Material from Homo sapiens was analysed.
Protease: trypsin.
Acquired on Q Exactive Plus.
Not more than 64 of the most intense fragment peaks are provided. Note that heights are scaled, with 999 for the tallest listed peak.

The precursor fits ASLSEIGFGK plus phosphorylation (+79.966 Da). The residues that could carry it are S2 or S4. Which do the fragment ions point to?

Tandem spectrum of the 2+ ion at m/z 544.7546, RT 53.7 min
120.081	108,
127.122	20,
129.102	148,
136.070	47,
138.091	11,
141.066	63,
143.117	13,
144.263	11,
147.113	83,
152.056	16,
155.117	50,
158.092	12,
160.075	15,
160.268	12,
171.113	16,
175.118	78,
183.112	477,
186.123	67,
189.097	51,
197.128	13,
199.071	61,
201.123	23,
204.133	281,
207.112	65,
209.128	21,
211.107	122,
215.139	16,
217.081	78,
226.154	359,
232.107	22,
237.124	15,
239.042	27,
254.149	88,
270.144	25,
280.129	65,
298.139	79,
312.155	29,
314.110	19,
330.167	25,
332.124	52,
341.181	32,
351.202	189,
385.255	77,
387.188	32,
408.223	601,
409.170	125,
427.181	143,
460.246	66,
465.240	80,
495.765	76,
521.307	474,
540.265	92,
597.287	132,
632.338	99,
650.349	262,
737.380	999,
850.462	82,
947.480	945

Agreement with b2 at 239.042, y7 at 737.380 and y8 at 850.462 is found for S2 but not for S4. The modified residue is S2: AS(ph)LSEIGFGK.

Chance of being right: 0.99
Fragment matches:
mz,ion
147.11,y1
204.13,y2
351.20,y3
408.22,y4
521.31,y5
650.35,y6
737.38,y7
850.46,y8
239.04,b2
129.10,y1-H2O
186.12,y2-H2O
632.34,y6-H2O
460.25,y9-H3PO4++
141.07,b2-H3PO4
254.15,b3-H3PO4
341.18,b4-H3PO4
495.77,p-H3PO4++
143.12,internal IG-CO
171.11,internal IG
183.11,internal LS-H2O
199.07,internal SE-H2O
201.12,internal LS
217.08,internal SE
312.16,internal LSE-H2O
330.17,internal LSE
387.19,internal SEIG
120.08,imm F